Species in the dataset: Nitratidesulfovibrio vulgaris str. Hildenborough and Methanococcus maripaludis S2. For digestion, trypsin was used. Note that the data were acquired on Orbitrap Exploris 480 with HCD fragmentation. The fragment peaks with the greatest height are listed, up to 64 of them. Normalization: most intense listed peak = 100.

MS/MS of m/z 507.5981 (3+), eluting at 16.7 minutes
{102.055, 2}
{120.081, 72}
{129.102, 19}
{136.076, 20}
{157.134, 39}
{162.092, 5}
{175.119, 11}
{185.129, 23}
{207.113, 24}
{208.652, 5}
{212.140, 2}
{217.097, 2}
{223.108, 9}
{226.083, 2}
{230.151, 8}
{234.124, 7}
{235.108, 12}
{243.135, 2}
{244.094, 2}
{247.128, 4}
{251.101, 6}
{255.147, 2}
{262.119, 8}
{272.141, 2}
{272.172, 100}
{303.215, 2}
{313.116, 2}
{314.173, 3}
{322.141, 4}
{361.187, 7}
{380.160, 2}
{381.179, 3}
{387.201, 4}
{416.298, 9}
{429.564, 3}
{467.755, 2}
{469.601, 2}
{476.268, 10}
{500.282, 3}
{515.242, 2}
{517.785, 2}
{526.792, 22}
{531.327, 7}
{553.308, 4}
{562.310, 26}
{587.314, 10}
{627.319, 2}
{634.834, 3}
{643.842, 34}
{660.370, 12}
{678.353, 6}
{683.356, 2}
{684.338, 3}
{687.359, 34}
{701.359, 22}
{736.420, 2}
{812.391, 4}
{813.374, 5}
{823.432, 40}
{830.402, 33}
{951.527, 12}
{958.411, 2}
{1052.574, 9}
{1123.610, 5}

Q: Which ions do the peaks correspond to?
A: imm F = 120.08; y6+ = 823.43; y11++ = 687.36; y10++ = 643.84; y9++ = 562.31; a2+ = 207.11; y8++ = 526.79; imm Y = 136.08; b2+ = 235.11; y5+ = 660.37; y7+ = 951.53; y1+ = 175.12; y7++ = 476.27; y8+ = 1052.57; y3+ = 416.30; internal-SY-CO = 223.11; internal-TK = 230.15; y4+ = 531.33; y11-H2O++ = 678.35; internal-SY = 251.10; y3++ = 208.65; y9+ = 1123.61; y9-H2O++ = 553.31; internal-SYA = 322.14; y10+++ = 429.56; y10-H2O++ = 634.83; imm E = 102.06; y2+ = 303.22; y8-H2O++ = 517.79; b2-H2O+ = 217.10; y7-NH3++ = 467.76; internal-TK-H2O = 212.14; b3-H2O+ = 380.16

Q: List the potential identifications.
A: FSYATKYEDIKR
Estimated confidence: confident
Likely also present: ALENSLDPR (2+, m/z 507.77): b2+ = 185.13; y2+ = 272.17; b3+ = 314.17; y3+ = 387.20; y4+ = 500.28; y5+ = 587.31; y6+ = 701.36; y7+ = 830.40